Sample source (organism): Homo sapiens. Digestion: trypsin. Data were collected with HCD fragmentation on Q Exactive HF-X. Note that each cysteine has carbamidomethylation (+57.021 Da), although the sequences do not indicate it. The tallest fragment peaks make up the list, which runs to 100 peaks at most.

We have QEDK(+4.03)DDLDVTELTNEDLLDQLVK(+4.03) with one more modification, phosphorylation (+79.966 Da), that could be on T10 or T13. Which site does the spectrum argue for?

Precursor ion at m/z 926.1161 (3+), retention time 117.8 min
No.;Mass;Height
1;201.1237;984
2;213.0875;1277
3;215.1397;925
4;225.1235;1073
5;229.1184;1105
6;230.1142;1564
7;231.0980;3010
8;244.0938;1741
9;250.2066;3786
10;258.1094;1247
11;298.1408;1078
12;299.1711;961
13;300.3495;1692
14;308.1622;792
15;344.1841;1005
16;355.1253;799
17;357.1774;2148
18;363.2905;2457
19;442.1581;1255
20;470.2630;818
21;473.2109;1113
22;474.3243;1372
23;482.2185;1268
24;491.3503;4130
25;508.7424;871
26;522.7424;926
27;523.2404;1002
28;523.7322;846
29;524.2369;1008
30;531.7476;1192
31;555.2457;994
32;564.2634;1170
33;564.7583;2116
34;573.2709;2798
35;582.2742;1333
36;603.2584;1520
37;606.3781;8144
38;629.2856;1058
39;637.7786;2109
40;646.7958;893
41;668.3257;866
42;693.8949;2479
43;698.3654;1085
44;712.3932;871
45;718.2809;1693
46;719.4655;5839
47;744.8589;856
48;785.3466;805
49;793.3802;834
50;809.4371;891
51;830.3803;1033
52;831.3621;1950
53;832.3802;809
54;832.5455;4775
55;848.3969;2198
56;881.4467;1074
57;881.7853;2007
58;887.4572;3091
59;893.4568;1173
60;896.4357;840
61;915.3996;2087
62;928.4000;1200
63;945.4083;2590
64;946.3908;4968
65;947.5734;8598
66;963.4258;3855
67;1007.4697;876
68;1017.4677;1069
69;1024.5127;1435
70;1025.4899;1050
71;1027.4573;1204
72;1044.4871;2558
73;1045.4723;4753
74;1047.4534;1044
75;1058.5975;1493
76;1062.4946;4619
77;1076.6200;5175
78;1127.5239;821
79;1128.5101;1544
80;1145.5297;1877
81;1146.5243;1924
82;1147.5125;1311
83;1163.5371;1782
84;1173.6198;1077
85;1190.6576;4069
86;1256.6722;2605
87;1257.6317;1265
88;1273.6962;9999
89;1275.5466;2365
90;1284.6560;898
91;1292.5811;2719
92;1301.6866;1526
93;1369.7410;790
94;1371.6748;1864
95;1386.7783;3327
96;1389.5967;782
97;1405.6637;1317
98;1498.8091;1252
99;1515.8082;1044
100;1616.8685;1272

The position is T13, as in QEDK(+4.03)DDLDVTELT(+79.97)NEDLLDQLVK(+4.03). Take b10 at 1163.5371, b11 at 1292.5811 and y11 at 1371.6748: this evidence fits T13 and not T10.

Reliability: 0.99
Peaks accounted for: 1273.70 y11-H3PO4; 947.57 y8; 606.38 y5; 719.47 y6; 1076.62 y9; 946.39 b8-NH3; 832.55 y7; 1045.47 b9-NH3; 1062.49 b9; 491.35 y4; 1190.66 y10; 963.43 b8; 250.21 y2; 1386.78 y12-H3PO4; 231.10 internal TE; 573.27 b10-H2O++; 1292.58 b11; 945.41 b8-H2O; 1044.49 b9-H2O; 693.89 y12-H3PO4++; 363.29 y3; 1275.55 b11-NH3; 848.40 b7; 357.18 internal LDQ; 915.40 b15++; 831.36 b7-NH3; 1146.52 b10-NH3; 1145.53 b10-H2O; 1371.67 y11; 1163.54 b10; 244.09 internal NE; 718.28 b6-NH3; 230.11 a2; 603.26 b5-NH3; 1058.60 y9-H2O; 474.32 y4-NH3; 582.27 b10++; 1405.66 b12; 213.09 internal TE-H2O; 1616.87 y14-H3PO4; 482.22 b8++; 258.11 b2; 531.75 b9++; 893.46 precursor-H3PO4+++; 473.21 b8-H2O++; 229.12 internal DL; 1173.62 y10-NH3; 1515.81 y13-H3PO4; 830.38 b7-H2O; 344.18 internal TEL; 523.24 b9-NH3++; 201.12 internal VT; 522.74 b9-H2O++; 646.80 b11++; 744.86 b13-H3PO4++; 470.26 internal LLDQ; 355.13 b3-H2O